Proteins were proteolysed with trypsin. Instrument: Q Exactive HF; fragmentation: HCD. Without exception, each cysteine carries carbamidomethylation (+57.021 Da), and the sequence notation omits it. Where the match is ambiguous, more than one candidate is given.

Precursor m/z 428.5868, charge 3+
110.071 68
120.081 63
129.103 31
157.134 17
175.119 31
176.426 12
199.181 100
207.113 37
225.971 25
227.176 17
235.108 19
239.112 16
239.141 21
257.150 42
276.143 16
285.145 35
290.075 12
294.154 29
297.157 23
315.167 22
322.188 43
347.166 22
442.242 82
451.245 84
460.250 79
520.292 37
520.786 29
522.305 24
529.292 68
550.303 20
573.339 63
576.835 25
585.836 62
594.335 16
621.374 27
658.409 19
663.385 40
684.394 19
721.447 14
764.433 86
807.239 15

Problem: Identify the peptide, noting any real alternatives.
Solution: LLGVHTLVEFR (99%)

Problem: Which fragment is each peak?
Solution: 110.071 is H immonium | 120.081 is F immonium | 175.119 is y1 | 199.181 is a2 | 227.176 is b2 | 239.112 is int HT | 294.154 is int GVH | 322.188 is y2 | 442.242 is y7-18^2 | 451.245 is y7^2 | 520.292 is y9-18^2 | 520.786 is y9-17^2 | 529.292 is y9^2 | 550.303 is y4 | 576.835 is y10-18^2 | 585.836 is y10^2 | 621.374 is b6 | 663.385 is y5 | 764.433 is y6

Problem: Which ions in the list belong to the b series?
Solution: b2 and b6.

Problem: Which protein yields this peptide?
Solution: Transmembrane protein 242 (TMEM242, A0A2U9CUZ2), residues 92 to 102 (other genes whose proteins hold it: 1).

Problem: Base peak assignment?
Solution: The ion a2 accounts for m/z 199.181: the first 2 residues (LL), charge 1+, minus CO.